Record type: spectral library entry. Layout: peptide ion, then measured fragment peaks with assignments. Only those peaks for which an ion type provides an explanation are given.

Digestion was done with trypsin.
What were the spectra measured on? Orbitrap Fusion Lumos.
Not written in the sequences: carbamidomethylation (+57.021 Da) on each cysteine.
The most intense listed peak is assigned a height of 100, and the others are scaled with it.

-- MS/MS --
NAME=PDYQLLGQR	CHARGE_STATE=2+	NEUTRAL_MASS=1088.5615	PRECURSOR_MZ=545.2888
136.076/37 "Imm-Y";
175.120/35 "y1";
185.093/56 "a2";
213.088/98 "b2";
360.200/55 "y3";
376.153/34 "b3";
473.283/52 "y4";
504.211/21 "b4";
586.371/59 "y5";
714.427/40 "y6";
877.494/100 "y7";
992.520/80 "y8"
Confidence: secure, 99%